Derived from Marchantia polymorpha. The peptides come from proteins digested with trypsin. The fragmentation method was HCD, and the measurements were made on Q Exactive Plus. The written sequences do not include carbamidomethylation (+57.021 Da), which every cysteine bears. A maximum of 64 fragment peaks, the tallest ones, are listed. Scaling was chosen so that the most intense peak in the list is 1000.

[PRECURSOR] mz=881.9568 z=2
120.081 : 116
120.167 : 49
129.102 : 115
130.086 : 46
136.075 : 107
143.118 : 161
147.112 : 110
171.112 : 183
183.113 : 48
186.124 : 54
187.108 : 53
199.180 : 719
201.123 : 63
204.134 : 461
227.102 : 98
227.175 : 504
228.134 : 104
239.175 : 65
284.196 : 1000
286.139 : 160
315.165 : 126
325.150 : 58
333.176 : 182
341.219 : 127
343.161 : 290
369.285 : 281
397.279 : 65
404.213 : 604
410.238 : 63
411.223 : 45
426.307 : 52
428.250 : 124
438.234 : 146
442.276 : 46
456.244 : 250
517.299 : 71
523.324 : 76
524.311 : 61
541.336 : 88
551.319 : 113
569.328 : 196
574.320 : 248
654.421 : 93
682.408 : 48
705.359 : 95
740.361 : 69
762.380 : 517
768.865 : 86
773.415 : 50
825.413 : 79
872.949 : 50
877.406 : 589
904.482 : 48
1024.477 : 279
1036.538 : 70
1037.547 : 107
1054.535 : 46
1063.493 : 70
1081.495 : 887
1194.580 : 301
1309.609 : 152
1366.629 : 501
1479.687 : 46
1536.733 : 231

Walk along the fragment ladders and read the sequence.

Precursor: m/z 881.9568; charge: 2+; neutral mass: 1761.899 Da.

y-ion series, C-terminus onward, starting at 19.018 (water plus a proton):
y1 147.112: +128.094 = K
y2 204.134: +57.022 = G
y3 333.176: +129.042 = E
y4 404.213: +71.037 = A
y5 517.299: +113.086 = L/I
y6 574.320: +57.021 = G
y7 705.359: +131.039 = M
y8 762.380: +57.021 = G
y9 877.406: +115.026 = perhaps D
y10 1024.477: +147.071 = F
y11 1081.495: +57.018 = G
y12 1194.580: +113.085 = L/I
y13 1309.609: +115.029 = D
y14 1366.629: +57.020 = G
y16 1536.733: +170.104 = a gap, perhaps A + V, or G + L/I
What remains between the final y ion and the whole peptide (MH+)? 226.17 = perhaps L/I + L/I

Stepping through the b ions from the N-terminus, beginning from a proton (1.007):
b2 227.175: +226.168 = perhaps L/I + L/I
b3 284.196: +57.021 = G
b4 397.279: +113.083 = L/I
b6 569.328: +172.049 = a gap, perhaps D + G
b7 682.408: +113.080 = L/I

These steps get as far as <226.168>GLGDLGF<115.026>GMGLAEGK, leaving the gaps open. Mass does not tell L from I, so L stands for either.

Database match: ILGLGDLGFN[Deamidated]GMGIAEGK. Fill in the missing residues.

The gap of 226.168 is IL, calculated 226.168.
The gap of 115.026 is N[Deamidated], calculated 115.027.
The peptide's calculated mass is 1761.897 Da.

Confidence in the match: 99%
Labelled peaks: 147.112: y1; 204.134: y2; 333.176: y3; 404.213: y4; 517.299: y5; 574.320: y6; 705.359: y7; 762.380: y8; 877.406: y9; 1024.477: y10; 1081.495: y11; 1194.580: y12; 1309.609: y13; 1366.629: y14; 740.361: y15^2; 1536.733: y16; 768.865: y16^2; 825.413: y17^2; 227.175: b2; 284.196: b3; 397.279: b4; 569.328: b6; 682.408: b7; 129.102: y1-18; 130.086: y1-17; 186.124: y2-18; 187.108: y2-17; 315.165: y3-18; 1063.493: y11-18; 551.319: b6-18; 199.180: a2; 369.285: a4; 541.336: a6; 654.421: a7; 872.949: precursor-18^2; 143.118: LG-28 internal; 171.112: LG internal; 228.134: GLG internal; 286.139: LGD internal; 341.219: LGLG internal; 343.161: GLGD internal; 120.081: imm(F)